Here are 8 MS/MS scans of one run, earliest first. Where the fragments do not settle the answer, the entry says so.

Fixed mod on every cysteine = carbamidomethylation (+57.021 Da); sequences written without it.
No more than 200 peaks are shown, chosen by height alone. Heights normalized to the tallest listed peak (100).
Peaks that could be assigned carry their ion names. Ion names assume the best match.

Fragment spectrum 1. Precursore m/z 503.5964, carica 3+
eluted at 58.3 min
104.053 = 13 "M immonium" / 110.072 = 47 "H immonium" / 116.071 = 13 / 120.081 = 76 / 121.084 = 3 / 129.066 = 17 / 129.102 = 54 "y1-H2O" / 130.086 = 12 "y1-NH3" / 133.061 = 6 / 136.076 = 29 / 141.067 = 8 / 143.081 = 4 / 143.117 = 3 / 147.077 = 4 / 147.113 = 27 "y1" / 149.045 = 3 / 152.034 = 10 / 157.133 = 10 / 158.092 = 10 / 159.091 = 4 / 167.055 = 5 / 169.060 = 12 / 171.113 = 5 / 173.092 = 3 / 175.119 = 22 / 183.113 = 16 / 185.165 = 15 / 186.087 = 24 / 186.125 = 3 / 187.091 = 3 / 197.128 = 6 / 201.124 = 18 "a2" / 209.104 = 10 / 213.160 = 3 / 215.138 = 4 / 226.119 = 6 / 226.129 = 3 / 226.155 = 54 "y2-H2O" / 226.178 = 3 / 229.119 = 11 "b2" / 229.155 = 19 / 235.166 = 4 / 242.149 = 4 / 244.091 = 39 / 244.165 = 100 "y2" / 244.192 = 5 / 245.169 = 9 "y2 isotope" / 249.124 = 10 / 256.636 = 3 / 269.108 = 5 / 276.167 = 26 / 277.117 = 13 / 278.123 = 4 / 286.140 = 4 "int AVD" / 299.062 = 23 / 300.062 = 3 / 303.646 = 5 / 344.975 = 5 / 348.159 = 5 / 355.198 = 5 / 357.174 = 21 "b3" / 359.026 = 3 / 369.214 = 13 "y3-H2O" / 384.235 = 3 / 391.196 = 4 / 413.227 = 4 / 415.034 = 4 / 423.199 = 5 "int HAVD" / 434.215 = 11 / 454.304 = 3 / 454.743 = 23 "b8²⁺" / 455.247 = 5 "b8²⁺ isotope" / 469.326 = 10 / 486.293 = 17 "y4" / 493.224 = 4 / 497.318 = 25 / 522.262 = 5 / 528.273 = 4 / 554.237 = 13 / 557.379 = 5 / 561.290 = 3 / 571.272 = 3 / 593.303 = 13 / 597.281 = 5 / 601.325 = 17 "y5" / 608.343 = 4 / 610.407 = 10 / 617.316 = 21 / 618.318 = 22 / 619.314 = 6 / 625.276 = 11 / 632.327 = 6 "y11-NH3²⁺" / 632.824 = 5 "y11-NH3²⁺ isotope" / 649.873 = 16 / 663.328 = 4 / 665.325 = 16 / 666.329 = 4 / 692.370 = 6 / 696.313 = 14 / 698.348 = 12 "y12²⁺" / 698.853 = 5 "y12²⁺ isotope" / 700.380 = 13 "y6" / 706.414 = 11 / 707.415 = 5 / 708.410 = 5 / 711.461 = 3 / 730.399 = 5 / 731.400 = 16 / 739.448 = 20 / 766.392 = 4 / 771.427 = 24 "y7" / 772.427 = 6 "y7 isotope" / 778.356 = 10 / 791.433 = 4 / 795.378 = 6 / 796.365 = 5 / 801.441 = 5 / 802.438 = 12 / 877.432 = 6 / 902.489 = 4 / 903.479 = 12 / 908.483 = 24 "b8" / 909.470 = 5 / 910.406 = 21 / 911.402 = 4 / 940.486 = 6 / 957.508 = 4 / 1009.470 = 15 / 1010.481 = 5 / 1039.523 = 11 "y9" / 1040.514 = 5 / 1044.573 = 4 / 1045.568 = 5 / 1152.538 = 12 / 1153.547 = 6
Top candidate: IDQLMHAVDVE[+14.0157]PK
Match confidence: highly likely, 85%
Mods: methylation on E11
Formula: C66H109N17O21S
Explained intensity: 36%
Protein match: Aldehyde-alcohol dehydrogenase (adhE, A0AAX1K2M4)
Protein positions: 829-841
Taxon: Streptococcus mutans
Order taken from the database: M5-H6, V10-E11

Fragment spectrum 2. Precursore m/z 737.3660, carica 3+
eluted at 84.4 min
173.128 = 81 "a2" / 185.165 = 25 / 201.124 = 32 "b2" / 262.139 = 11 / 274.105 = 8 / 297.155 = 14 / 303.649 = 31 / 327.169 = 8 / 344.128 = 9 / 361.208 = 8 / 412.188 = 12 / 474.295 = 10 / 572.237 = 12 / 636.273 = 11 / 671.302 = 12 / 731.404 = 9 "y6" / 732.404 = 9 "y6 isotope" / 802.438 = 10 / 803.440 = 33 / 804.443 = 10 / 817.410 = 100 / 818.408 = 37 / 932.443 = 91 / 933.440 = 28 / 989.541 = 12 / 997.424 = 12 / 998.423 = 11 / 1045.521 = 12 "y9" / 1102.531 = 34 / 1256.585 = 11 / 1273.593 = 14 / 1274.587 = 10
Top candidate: LSVEDGFATMIQADPNPYLK at M+1
Match confidence: about even, 60%

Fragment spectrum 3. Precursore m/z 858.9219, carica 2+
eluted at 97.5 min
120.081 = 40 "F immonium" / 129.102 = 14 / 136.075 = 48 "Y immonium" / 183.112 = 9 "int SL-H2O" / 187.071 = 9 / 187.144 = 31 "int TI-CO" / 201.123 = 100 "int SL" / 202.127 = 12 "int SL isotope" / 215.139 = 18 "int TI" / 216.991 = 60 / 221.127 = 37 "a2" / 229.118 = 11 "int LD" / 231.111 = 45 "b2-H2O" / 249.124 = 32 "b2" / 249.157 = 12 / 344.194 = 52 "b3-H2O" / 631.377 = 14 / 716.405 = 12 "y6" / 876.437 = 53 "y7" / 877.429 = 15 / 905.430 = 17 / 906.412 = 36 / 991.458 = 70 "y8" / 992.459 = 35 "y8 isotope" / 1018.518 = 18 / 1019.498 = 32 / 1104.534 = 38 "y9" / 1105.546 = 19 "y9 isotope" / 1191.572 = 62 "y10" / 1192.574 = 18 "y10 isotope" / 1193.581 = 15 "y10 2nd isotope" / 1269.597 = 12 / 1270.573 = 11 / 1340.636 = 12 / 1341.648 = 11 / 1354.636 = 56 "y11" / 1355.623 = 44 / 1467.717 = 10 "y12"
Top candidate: FTIYSLDCSLNLNR at M+1
Match confidence: almost certain, 99%
Mods: only the fixed ones
Formula: C75H118N20O24S
Explained intensity: 72%
Protein match: YbhB/YbcL family Raf kinase inhibitor-like protein (IGS65_000370, A0AAX1K3B4)
Protein positions: 116-129
Taxon: Streptococcus mutans
Order taken from the database: F1-T2, S9-R14

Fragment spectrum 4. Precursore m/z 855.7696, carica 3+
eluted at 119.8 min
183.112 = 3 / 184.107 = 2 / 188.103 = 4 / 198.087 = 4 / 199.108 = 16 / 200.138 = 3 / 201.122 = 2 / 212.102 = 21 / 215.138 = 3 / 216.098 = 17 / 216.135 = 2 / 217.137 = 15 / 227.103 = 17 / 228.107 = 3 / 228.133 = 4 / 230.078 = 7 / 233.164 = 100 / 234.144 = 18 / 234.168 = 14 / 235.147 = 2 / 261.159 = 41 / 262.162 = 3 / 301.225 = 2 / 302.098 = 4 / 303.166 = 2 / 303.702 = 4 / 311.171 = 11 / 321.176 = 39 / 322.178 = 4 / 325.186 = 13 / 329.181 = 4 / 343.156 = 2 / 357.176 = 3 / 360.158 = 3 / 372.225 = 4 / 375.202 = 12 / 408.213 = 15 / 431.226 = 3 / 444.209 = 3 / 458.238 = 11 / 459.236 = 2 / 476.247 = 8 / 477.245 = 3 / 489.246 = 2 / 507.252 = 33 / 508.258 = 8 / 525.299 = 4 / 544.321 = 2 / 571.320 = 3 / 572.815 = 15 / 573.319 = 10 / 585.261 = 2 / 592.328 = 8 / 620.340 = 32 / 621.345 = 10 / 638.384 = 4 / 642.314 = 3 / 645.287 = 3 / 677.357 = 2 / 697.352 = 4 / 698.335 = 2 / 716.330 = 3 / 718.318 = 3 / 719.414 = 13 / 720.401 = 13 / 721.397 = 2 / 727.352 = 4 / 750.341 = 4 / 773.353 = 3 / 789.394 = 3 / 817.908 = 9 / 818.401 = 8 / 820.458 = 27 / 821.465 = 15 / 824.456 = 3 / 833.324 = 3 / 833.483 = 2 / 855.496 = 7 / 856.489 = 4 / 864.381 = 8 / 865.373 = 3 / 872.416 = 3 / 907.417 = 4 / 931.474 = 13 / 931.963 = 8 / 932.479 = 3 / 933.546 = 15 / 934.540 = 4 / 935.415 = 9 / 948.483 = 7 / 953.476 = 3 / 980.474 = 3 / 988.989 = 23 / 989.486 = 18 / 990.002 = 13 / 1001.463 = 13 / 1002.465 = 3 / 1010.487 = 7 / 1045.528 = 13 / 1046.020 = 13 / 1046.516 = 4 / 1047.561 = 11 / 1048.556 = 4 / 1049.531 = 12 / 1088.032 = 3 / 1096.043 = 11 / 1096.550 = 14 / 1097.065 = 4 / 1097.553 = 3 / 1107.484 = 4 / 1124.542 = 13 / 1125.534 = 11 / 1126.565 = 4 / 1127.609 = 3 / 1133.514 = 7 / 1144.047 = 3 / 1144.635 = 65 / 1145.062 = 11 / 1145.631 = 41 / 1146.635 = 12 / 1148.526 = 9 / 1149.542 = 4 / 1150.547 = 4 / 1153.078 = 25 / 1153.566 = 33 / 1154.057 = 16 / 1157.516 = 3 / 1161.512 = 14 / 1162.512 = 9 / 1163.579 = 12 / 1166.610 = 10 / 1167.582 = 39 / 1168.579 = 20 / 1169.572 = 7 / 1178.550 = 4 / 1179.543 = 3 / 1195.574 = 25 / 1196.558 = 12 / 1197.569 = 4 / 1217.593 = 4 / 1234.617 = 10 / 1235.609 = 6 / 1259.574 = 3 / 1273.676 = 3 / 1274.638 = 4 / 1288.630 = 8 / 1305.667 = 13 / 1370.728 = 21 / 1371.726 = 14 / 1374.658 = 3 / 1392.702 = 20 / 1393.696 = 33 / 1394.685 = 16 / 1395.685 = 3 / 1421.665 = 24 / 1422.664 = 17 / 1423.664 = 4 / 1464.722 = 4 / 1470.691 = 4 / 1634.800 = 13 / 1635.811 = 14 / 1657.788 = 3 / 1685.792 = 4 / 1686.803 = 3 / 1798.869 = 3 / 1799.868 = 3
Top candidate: none found

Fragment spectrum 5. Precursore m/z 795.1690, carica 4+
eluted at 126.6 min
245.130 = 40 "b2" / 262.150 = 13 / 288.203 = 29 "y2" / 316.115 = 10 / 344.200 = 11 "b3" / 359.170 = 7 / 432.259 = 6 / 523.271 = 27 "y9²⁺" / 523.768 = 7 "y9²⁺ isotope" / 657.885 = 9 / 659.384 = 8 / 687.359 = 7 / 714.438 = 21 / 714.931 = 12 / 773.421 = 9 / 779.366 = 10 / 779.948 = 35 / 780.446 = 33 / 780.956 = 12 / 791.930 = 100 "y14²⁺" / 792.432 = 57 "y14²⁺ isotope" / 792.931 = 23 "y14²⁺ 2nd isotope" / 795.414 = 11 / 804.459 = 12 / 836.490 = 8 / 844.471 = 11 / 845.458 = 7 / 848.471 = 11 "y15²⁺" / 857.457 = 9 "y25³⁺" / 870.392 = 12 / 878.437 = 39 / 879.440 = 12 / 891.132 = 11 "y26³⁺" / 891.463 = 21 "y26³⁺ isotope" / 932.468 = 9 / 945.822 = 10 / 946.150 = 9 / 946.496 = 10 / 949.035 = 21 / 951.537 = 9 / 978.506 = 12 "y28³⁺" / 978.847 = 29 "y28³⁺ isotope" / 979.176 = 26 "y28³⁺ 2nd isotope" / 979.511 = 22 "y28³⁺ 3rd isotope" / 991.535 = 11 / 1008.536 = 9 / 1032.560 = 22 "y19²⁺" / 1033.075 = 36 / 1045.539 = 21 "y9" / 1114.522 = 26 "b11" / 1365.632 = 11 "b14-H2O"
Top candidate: LMVYTGAAGIDPATVLPLVIDAGTNREELR plus a sodium ion in place of a proton (+21.982 Da), site not determined
Match confidence: about even, 40%

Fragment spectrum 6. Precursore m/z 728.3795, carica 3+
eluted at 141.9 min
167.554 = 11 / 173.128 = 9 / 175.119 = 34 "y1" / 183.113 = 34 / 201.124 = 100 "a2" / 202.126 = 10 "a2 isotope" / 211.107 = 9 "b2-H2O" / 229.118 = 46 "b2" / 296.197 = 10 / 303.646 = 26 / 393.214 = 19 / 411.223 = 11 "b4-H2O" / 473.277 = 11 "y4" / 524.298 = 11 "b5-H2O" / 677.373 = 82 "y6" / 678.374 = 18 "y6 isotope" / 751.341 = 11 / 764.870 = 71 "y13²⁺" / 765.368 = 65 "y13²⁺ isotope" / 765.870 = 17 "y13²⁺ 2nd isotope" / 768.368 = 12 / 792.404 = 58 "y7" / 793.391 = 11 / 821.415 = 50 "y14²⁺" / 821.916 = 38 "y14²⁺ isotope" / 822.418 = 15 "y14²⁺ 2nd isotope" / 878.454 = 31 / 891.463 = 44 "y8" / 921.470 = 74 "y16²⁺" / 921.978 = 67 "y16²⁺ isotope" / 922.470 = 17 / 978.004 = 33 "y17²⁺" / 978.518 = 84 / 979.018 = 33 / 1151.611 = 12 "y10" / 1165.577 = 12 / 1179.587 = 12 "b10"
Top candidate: EVISLIPEEFIVDGFQGIR, carrying a sodium ion in place of a proton (+21.982 Da) at an undetermined site
Match confidence: highly likely, 90%
Protein match: Cell division protein FtsA (ftsA, A0AAX1JZP4)
Protein positions: 124-142
Taxon: Streptococcus mutans

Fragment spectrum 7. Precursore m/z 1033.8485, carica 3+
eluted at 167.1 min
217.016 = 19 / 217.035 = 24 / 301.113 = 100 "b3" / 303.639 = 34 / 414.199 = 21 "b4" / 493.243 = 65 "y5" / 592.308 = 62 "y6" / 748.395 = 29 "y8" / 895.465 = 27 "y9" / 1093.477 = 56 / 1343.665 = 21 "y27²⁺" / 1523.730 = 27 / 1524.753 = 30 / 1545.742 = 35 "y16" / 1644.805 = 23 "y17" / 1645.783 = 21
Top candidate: DGQIELSNDVIATVVGGSANEIFGVVGMASK with a sodium ion in place of a proton (+21.982 Da) (unlocalised)
Match confidence: about even, 40%

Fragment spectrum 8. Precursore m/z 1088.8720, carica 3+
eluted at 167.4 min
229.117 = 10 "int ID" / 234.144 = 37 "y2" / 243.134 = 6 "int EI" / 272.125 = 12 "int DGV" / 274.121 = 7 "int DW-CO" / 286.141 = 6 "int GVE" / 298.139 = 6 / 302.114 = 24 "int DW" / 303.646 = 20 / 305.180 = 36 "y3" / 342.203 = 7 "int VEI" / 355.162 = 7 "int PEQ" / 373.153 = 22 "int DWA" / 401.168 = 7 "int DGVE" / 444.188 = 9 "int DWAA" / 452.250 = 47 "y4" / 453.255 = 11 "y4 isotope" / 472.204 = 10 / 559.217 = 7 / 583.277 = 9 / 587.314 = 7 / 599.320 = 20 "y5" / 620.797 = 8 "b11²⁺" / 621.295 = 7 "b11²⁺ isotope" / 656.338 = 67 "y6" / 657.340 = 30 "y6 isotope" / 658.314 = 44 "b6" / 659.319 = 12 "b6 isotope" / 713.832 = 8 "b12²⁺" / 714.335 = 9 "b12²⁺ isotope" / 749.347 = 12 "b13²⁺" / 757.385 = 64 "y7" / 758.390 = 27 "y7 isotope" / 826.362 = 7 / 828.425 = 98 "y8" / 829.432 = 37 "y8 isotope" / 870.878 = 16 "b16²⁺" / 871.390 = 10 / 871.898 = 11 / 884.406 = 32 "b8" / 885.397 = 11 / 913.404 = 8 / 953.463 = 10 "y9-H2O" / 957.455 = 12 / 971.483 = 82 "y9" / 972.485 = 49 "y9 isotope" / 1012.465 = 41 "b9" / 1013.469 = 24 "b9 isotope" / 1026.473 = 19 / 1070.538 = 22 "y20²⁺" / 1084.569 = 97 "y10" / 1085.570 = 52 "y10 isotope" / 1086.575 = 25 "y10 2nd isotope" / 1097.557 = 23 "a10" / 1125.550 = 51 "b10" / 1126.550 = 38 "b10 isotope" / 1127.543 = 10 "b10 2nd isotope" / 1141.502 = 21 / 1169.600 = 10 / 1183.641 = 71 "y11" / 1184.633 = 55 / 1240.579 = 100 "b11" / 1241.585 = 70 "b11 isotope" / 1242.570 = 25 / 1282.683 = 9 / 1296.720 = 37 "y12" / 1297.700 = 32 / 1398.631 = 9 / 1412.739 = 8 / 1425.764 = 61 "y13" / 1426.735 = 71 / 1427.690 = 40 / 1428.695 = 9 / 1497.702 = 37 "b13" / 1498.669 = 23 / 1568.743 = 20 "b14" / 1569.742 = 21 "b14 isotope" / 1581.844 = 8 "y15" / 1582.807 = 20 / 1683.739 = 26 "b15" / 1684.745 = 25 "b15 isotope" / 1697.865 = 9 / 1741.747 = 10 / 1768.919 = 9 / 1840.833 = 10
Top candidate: VSAERDPEQIDWAADGVEIVLE[+14.0157]ATGFFASK
Match confidence: highly likely, 90%
Mods: methylation on E22
Formula: C146H222N36O49
Explained intensity: 77%
Protein match: Glyceraldehyde-3-phosphate dehydrogenase (gapC, Q8DVV3)
Protein positions: 74-103
Taxon: Streptococcus mutans
Order taken from the database: V1-D6, P7-E8, S29-K30

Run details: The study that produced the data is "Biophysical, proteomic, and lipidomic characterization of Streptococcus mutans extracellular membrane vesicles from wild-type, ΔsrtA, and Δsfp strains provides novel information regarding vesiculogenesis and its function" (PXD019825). The biological source of the sample is Streptococcus mutans serotype C. Sample details: material: cytoplasmic membrane; medium: Terleckyj defined medium; genotype: sfp deletion. Peptides were generated by digestion with trypsin. Instrument used: Q Exactive HF.